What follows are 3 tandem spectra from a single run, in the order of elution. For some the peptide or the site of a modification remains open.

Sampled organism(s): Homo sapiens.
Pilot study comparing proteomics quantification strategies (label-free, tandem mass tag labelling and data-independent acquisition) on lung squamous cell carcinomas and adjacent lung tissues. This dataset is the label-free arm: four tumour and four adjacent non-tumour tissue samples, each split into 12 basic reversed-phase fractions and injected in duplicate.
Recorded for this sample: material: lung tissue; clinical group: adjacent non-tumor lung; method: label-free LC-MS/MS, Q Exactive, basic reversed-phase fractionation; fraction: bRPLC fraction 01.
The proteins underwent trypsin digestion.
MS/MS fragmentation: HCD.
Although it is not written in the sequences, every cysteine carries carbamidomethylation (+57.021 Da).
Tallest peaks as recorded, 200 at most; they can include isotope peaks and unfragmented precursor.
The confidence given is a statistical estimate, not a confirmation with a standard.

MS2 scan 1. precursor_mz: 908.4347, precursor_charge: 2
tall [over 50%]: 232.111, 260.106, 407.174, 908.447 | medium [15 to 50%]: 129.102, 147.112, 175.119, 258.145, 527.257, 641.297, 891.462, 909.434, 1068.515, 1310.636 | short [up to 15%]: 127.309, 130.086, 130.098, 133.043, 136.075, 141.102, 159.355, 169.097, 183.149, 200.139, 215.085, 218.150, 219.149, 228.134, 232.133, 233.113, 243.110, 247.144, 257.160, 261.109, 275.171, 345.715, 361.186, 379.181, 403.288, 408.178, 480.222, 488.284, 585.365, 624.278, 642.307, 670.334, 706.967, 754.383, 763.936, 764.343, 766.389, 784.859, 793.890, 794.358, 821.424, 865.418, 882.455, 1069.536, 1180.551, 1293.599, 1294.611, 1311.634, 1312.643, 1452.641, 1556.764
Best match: CVFVNQWQINHDQK, secure, 99%
Mass error: +1.4 ppm
Marked peaks: y1-H2O at 129.102; y1-NH3 at 130.086; a1 at 133.043; y1 at 147.112; int(IN-CO) at 200.139; int(VF-CO) at 219.149; int(IN) at 228.134; a2 at 232.111; a2 M+1 at 233.113; int(NQ) at 243.110; int(VF) at 247.144; y2-H2O at 257.160; y2-NH3 at 258.145; b2 at 260.106; b2 M+1 at 261.109; y2 at 275.171; int(FVN) at 361.186; a3 at 379.181; b3 at 407.174; b3 M+1 at 408.178; int(INHD) at 480.222; y4 at 527.257; y5-NH3 at 624.278; y5 at 641.297; y6 at 754.383; y7-NH3 at 865.418; y8 at 1068.515; y10-NH3 at 1293.599; y10-NH3 M+1 at 1294.611; y12 at 1556.764

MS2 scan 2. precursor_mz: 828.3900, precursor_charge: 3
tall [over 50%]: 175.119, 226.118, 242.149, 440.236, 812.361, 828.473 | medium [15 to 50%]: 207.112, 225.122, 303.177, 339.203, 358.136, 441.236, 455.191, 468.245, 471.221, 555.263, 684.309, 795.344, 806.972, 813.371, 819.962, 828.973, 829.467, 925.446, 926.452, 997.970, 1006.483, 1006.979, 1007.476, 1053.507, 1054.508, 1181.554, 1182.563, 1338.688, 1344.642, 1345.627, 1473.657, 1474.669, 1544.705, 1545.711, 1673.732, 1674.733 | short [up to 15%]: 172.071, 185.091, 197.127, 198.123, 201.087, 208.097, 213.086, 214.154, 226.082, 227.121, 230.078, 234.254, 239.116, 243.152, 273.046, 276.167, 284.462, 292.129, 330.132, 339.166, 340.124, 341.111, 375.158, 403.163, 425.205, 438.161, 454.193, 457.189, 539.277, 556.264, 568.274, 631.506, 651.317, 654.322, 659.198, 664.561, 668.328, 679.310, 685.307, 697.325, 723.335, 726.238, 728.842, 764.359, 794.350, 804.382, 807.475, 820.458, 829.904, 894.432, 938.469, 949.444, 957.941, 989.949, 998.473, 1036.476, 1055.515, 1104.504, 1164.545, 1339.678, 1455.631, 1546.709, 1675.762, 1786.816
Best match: LQNDPQLEAEYQQLQEDHQR with an M+1 precursor, probable, 90%
Marked peaks: y1 at 175.119; int(DP-CO) at 185.091; int(PQ-CO) at 198.123; int(EA) at 201.087; int(DP) at 213.086; a2 at 214.154; b2-NH3 at 225.122; int(PQ) at 226.118; int(PQ) M+1 at 227.121; int(ND) at 230.078; b2 at 242.149; b2 M+1 at 243.152; int(YQ) at 292.129; y2 at 303.177; int(EAE) at 330.132; b3-NH3 at 339.166; int(PQL) at 339.203; int(QND) at 358.136; y3 at 440.236; y3 M+1 at 441.236; b4-NH3 at 454.193; int(QNDP) at 455.191; int(PQLE) at 468.245; b4 at 471.221; int(PQLEA) at 539.277; y4 at 555.263; y4 M+1 at 556.264; b5 at 568.274; b6-NH3 at 679.310; y5 at 684.309; y5 M+1 at 685.307; y12-NH3^2 at 764.359; y6-H2O at 794.350; y6-NH3 at 795.344; y6 at 812.361; y6 M+1 at 813.371; y7 at 925.446; y7 M+1 at 926.452; b8 at 938.469; y15-NH3^2 at 949.444; y15^2 at 957.941; y16-NH3^2 at 997.970; y16-NH3^2 M+1 at 998.473; y16^2 at 1006.483; y16^2 M+1 at 1006.979; y16^2 M+2 at 1007.476; y8-NH3 at 1036.476; y8 at 1053.507; y8 M+1 at 1054.508; y8 M+2 at 1055.515; y9-NH3 at 1164.545; y9 at 1181.554; y9 M+1 at 1182.563; y10 at 1344.642; y11-H2O at 1455.631; y11 at 1473.657; y11 M+1 at 1474.669; y12 at 1544.705; y12 M+1 at 1545.711; y12 M+2 at 1546.709; y13 at 1673.732; y13 M+1 at 1674.733; y14 at 1786.816

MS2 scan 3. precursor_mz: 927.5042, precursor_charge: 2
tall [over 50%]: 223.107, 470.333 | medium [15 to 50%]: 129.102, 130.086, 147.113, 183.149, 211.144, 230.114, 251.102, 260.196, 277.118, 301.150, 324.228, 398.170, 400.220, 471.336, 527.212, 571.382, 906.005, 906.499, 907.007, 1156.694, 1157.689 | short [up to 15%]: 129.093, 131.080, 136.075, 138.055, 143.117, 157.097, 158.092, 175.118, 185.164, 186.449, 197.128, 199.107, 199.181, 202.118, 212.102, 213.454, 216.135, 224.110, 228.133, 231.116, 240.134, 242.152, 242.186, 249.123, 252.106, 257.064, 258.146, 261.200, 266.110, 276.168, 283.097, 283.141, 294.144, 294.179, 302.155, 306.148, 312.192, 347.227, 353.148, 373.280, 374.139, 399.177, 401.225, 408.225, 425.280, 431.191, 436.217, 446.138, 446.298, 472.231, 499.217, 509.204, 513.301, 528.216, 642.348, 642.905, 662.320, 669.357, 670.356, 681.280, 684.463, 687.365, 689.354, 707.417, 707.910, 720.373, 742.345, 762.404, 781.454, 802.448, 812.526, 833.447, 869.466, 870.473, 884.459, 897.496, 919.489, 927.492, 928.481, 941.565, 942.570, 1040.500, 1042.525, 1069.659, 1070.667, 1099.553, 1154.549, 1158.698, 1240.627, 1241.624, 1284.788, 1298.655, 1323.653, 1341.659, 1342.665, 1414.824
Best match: (carb)-SYFEKSKEQLTPLIK, favoured, 80%; else SYFEK(carb)SKEQLTPLIK, outside chance, 20%
Localization is not certain.
Marked peaks (top candidate): y1-H2O at 129.102; y1-NH3 at 130.086; imm(Y) at 136.075; y1 at 147.113; y2-H2O at 242.186; y2 at 260.196; y2 M+1 at 261.200; a2 at 266.110; int(LTP-H2O) at 294.179; int(LTP) at 312.192; int(PLI) at 324.228; y3 at 373.280; y4 at 470.333; y4 M+1 at 471.336; y5 at 571.382; b5-NH3 at 681.280; y6 at 684.463; y12^2 at 707.417; y7 at 812.526; y8 at 941.565; y8 M+1 at 942.570; y9 at 1069.659; y9 M+1 at 1070.667; y10 at 1156.694; y10 M+1 at 1157.689; y10 M+2 at 1158.698; y11 at 1284.788